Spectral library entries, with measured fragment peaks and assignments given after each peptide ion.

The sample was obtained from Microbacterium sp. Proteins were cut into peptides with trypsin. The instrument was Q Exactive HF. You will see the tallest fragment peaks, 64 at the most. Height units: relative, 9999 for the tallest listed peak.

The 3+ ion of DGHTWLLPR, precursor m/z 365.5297
- 86.097 / 9999 = immonium L/I
- 104.799 / 255
- 110.072 / 1023 = immonium H
- 130.065 / 1363
- 158.092 / 313 = y1-NH3+
- 159.092 / 393 = immonium W
- 175.119 / 3742 = y1+
- 185.165 / 386
- 198.127 / 457
- 199.180 / 318
- 213.264 / 449
- 255.145 / 865 = y2-NH3+
- 272.172 / 5644 = y2+
- 310.115 / 277 = b3+
- 359.239 / 296
- 385.256 / 1830 = y3+
- 393.148 / 289 = b4-H2O+
- 411.160 / 794 = b4+
- 498.342 / 435 = y4+
- 597.241 / 435 = b5+
Probability correct: 0.99

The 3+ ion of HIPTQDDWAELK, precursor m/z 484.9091
- 101.071 / 4912 = immonium Q
- 102.056 / 912 = immonium E
- 110.072 / 4780 = immonium H
- 120.081 / 742
- 129.066 / 1662
- 129.103 / 2046 = y1-H2O+
- 130.065 / 2368
- 130.086 / 1490 = y1-NH3+
- 132.081 / 1153
- 136.076 / 7338
- 141.103 / 625
- 143.118 / 668
- 147.113 / 2644 = y1+
- 155.082 / 758
- 159.092 / 9999 = immonium W
- 170.061 / 644
- 171.113 / 702
- 173.092 / 912 = int AE-CO
- 175.119 / 1846
- 178.134 / 641
- 183.077 / 702 = int AE-H2O
- 185.165 / 726
- 187.087 / 559
- 193.097 / 704
- 200.103 / 1360
- 201.087 / 1937 = int AE
- 216.098 / 561
- 221.092 / 617
- 223.156 / 6537 = a2+
- 227.066 / 571
- 251.150 / 8983 = b2+
- 260.197 / 3591 = y2+
- 345.224 / 1024
- 371.229 / 1470 = y3-H2O+
- 385.256 / 730
- 387.168 / 614 = int WAE
- 389.240 / 640 = y3+
- 431.240 / 1853 = b4-H2O+
- 449.252 / 1106 = b4+
- 460.278 / 3029 = y4+
- 461.264 / 608
- 466.276 / 611
- 557.223 / 609 = int PTQDD
- 561.301 / 1401
- 562.302 / 2020
- 569.344 / 574
- 612.382 / 666
- 613.388 / 746
- 646.355 / 1660 = y5+
- 669.342 / 791
- 670.352 / 823
- 698.386 / 1924
- 741.436 / 829
- 748.379 / 1359
- 761.387 / 949 = y6+
- 769.420 / 2602
- 787.421 / 548
- 788.421 / 738
- 800.381 / 825
- 804.402 / 676
- 805.404 / 2281
- 807.361 / 563 = b7+
- 876.411 / 1231 = y7+
- 897.482 / 890
Probability correct: 0.99

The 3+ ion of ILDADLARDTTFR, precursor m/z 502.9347
- 110.072 / 5180
- 112.087 / 707 = immonium R-NH3
- 112.750 / 359
- 115.087 / 427
- 120.081 / 2937 = immonium F
- 129.103 / 1238
- 130.087 / 418
- 136.076 / 1460
- 139.087 / 397
- 140.221 / 353
- 143.118 / 700
- 147.113 / 440
- 155.082 / 637
- 158.093 / 539 = y1-NH3+
- 159.077 / 1131 = int DA-CO
- 167.056 / 404
- 167.081 / 704
- 171.150 / 713
- 175.119 / 5927 = y1+
- 185.092 / 3112
- 185.165 / 507
- 187.071 / 1854 = int DA
- 187.143 / 430
- 199.147 / 398
- 199.181 / 9999 = a2+
- 201.124 / 762 = int LD-CO
- 209.103 / 1277
- 227.175 / 1736 = b2+
- 228.135 / 433
- 229.119 / 448 = int LD
- 299.064 / 1086
- 302.099 / 1733 = int DAD
- 305.135 / 715
- 323.146 / 779
- 490.272 / 490 = y8++
- 524.284 / 2558 = y4+
- 580.237 / 491
- 583.312 / 409
- 637.250 / 4006
- 639.313 / 428 = y5+
- 640.818 / 2423 = y11++
- 697.353 / 650 = y12++
- 722.338 / 481
- 750.339 / 1587
- 778.393 / 524 = y6-NH3+
- 849.425 / 1398 = y7-NH3+
Probability correct: 0.99

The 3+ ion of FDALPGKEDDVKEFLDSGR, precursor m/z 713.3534
- 154.532 / 144
- 157.134 / 720 = int AL-CO
- 158.093 / 202 = y1-NH3+
- 159.078 / 180 = int DA-CO
- 159.093 / 510
- 171.113 / 151
- 175.120 / 1014 = y1+
- 185.129 / 237 = int AL
- 186.124 / 872 = int GK
- 187.072 / 289 = int DA
- 187.145 / 258
- 199.108 / 284
- 211.144 / 198 = int LP
- 217.098 / 799
- 235.108 / 1550 = a2+
- 240.134 / 238
- 249.162 / 162
- 252.136 / 166
- 261.160 / 149 = int FL
- 263.103 / 8886 = b2+
- 283.147 / 146
- 283.177 / 1262 = int PGK
- 300.155 / 227 = int DAL
- 306.146 / 181 = a3+
- 319.173 / 4184 = y3+
- 334.141 / 9999 = b3+
- 385.175 / 221
- 394.213 / 183
- 401.218 / 219
- 412.220 / 569
- 417.181 / 161
- 419.232 / 625 = a4+
- 434.201 / 1221 = y4+
- 447.225 / 291 = b4+
- 456.320 / 149
- 457.320 / 175
- 527.246 / 647
- 547.288 / 997 = y5+
- 602.330 / 159
- 642.271 / 1645 = int PGKEDD
- 694.352 / 1996 = y6+
- 741.343 / 1285
- 784.506 / 157
- 785.500 / 172
- 823.396 / 2673 = y7+
- 846.420 / 632 = y15++
- 846.919 / 1130 = y15++ isotope
- 869.437 / 572
- 951.488 / 1109 = y8+
- 980.473 / 278
- 1050.554 / 566 = y9+
- 1088.488 / 505 = b10+
- 1165.579 / 554 = y10+
- 1280.616 / 216 = y11+
- 1281.618 / 280 = y11+ isotope
- 1373.658 / 274
- 1409.667 / 474 = y12+
- 1410.648 / 545
Probability correct: 0.99